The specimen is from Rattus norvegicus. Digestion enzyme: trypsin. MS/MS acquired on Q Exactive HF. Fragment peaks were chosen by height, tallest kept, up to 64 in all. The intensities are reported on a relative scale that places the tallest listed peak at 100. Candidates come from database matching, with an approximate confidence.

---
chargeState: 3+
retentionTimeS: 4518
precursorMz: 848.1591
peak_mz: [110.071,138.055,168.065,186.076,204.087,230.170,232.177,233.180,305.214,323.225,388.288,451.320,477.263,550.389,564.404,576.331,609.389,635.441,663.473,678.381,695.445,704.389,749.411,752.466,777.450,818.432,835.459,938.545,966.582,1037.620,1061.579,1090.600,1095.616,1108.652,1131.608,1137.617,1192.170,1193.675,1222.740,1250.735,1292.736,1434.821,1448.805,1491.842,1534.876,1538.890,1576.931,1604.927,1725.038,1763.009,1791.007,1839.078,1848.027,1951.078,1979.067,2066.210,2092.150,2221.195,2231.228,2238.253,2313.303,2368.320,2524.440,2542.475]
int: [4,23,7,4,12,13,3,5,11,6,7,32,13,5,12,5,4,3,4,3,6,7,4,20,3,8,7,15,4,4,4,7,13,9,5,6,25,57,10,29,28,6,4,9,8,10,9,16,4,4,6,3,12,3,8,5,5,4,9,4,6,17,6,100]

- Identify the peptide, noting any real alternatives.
  (+304.21)-GDVQNK(+304.21)PSGLWGMLK(+304.21) (confidence 0.99)

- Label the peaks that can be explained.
  y1 (451.320), y2 (564.404), y3 (695.445), y4 (752.466), y5 (938.545), y7 (1108.652), y9 (1292.736), y10 (1725.038), y11 (1839.078), y13 (2066.210), b2 (477.263), b3 (576.331), b4 (704.389), b5 (818.432), b6 (1250.735), b8 (1434.821), b9 (1491.842), b10 (1604.927), b11 (1791.007), b12 (1848.027), b13 (1979.067), b14 (2092.150), a6 (1222.740), a10 (1576.931), a11 (1763.009), a13 (1951.078), precursor (2542.475), whole tag (305.214)